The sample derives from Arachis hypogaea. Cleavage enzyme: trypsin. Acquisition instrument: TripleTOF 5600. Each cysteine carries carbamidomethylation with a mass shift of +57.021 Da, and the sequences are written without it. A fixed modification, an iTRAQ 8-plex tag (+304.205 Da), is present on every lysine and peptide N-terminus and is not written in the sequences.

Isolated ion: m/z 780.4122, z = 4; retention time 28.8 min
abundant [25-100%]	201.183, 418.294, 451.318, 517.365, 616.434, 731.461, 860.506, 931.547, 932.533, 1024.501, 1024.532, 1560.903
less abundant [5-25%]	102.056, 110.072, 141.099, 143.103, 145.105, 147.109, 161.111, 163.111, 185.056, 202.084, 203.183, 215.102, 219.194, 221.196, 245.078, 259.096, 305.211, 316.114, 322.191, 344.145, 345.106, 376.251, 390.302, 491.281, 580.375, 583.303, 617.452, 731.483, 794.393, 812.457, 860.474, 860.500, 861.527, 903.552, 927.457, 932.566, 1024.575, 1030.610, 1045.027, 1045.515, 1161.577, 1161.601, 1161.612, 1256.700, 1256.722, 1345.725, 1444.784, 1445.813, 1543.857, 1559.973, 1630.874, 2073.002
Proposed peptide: LVVDEAVNDDNSVVALHPDTMEK 99%
Modified residues: only the fixed ones | Elemental formula: C120[13C]14H220N34[15N]2O46S | Explained intensity: 59% | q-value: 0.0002 | Observed mass: 3117.620 Da
What each peak is: 451.318: y1, 812.457: y4, 1024.532: y6, 1161.577: y7, 1345.725: y9, 1444.784: y10, 1543.857: y11, 1630.874: y12, 1045.027: y16^2+, 418.294: b1, 517.365: b2, 616.434: b3, 731.461: b4, 860.506: b5, 931.547: b6, 1030.610: b7, 390.302: a1, 903.552: a6, 202.084: int. NS, 215.102: int. VD, 245.078: int. DE, 316.114: int. DEA, 322.191: int. ALH, 344.145: int. VDE, 345.106: int. NDD, 102.056: E immonium, 110.072: H immonium, 305.211: cleaved tag